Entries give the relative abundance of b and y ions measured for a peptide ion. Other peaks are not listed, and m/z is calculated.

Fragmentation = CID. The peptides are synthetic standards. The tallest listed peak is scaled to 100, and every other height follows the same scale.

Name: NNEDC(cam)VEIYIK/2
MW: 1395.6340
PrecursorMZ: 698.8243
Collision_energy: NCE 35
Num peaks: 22
229.093 13 b2
260.197 26 y2
358.136 18 b3
382.731 8 y6++
423.260 100 y3
462.747 3 y7++
473.163 18 b4
520.260 5 y8++
536.344 46 y4
584.781 41 y9++
633.193 10 b5
641.803 21 y10++
665.387 54 y5
732.262 8 b6
764.455 21 y6
861.304 15 b7
924.486 31 y7
974.388 44 b8
1039.513 67 y8
1137.452 41 b9
1168.555 41 y9
1250.536 28 b10

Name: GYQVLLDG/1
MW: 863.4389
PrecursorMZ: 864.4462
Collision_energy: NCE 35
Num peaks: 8
349.151 4 b3
417.234 2 y4
448.219 9 b4
516.303 7 y5
561.303 36 b5
644.361 10 y6
674.387 100 b6
789.414 78 b7

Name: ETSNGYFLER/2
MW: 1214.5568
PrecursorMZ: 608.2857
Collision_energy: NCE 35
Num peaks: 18
175.119 4 y1
231.098 2 b2
304.162 28 y2
417.246 48 y3
432.173 2 b4
449.725 4 y7++
489.194 1 b5
493.241 13 y8++
543.764 8 y9++
564.314 100 y4
652.257 2 b6
727.377 16 y5
784.399 26 y6
799.326 2 b7
898.442 7 y7
912.410 2 b8
985.474 13 y8
1041.452 3 b9

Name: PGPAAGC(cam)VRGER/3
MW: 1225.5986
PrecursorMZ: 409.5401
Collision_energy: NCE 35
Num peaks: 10
155.081 10 b2
175.119 1 y1
323.171 3 b4
394.208 4 b5
417.206 12 y7++
452.725 25 y8++
488.243 19 y9++
526.751 3 b11++
536.769 100 y10++
565.280 97 y11++

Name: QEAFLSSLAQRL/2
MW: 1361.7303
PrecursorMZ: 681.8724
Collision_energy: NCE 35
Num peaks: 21
258.108 6 b2
288.203 14 y2
329.146 8 b3
416.262 22 y3
476.214 8 b4
487.299 52 y4
517.803 6 y9++
553.322 6 y10++
589.298 14 b5
600.383 20 y5
616.325 96 b11++
617.843 4 y11++
687.415 28 y6
763.362 2 b7
774.447 100 y7
876.446 10 b8
887.531 50 y8
947.483 6 b9
1034.599 18 y9
1075.542 8 b10
1105.636 18 y10

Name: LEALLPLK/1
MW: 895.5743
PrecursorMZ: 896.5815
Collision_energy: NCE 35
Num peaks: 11
260.197 2 y2
314.171 11 b3
357.250 100 y3
427.255 22 b4
470.334 18 y4
540.339 8 b5
583.418 8 y5
637.392 11 b6
654.455 32 y6
750.476 5 b7
783.497 2 y7

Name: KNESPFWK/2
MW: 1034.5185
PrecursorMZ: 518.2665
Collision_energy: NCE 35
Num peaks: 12
243.145 3 b2
333.192 11 y2
372.188 4 b3
445.214 1 b7++
459.220 2 b4
480.261 2 y3
577.313 15 y4
664.345 23 y5
703.341 17 b6
793.388 23 y6
889.420 22 b7
907.431 100 y7

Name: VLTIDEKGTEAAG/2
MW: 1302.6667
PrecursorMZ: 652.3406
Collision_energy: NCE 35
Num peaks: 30
213.160 5 b2
218.114 1 y3
314.207 7 b3
347.156 1 y4
381.685 2 y8++
400.232 1 b7++
427.292 3 b4
428.742 2 b8++
439.199 1 y9++
448.204 2 y5
479.266 2 b9++
495.741 2 y10++
505.225 4 y6
542.318 7 b5
543.787 8 b10++
546.264 11 y11++
579.306 41 b11++
602.806 5 y12++
614.825 100 b12++
633.320 9 y7
671.361 4 b6
762.363 4 y8
799.456 6 b7
856.477 2 b8
877.390 17 y9
957.525 6 b9
990.474 7 y10
1086.568 8 b10
1091.521 24 y11
1157.605 9 b11

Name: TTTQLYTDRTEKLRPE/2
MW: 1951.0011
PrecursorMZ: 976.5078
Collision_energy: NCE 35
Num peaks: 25
401.214 5 y3
514.298 35 y4
545.293 4 b5
572.309 1 y9++
642.393 42 y5
655.815 1 b11++
704.365 4 y11++
708.356 4 b6
760.907 6 y12++
771.436 5 y6
776.404 8 b13++
809.404 3 b7
824.936 3 y13++
854.455 100 b14++
872.484 15 y7
875.460 5 y14++
902.981 13 b15++
924.431 10 b8
925.984 4 y15++
1028.585 44 y8
1080.532 6 b9
1181.580 3 b10
1310.622 41 b11
1438.717 8 b12
1551.801 4 b13

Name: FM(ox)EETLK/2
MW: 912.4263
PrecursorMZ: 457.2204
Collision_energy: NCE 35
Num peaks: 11
147.113 4 y1
260.197 5 y2
295.111 20 b2
361.245 12 y3
424.154 7 b3
490.287 9 y4
553.196 13 b4
619.330 100 y5
654.244 2 b5
766.365 17 y6
767.328 11 b6

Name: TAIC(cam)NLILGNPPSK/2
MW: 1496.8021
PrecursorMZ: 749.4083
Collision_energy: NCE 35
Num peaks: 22
286.176 2 b3
331.198 8 y3
428.250 100 y4
446.207 2 b4
542.293 16 y5
560.250 3 b5
599.315 67 y6
606.824 7 y11++
663.366 18 y12++
673.334 13 b6
712.399 59 y7
786.418 18 b7
825.483 38 y8
899.502 22 b8
938.567 12 y9
956.523 7 b9
1052.610 22 y10
1070.566 60 b10
1167.619 3 b11
1212.641 12 y11
1325.725 2 y12
1351.704 3 b13

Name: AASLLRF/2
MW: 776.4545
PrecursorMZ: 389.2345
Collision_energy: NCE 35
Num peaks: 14
143.081 22 b2
166.086 27 y1
230.114 10 b3
306.695 11 b6++
318.197 18 y5++
322.187 13 y2
343.198 13 b4
353.716 2 y6++
435.271 49 y3
456.282 8 b5
548.355 35 y4
612.383 45 b6
635.388 100 y5
706.425 2 y6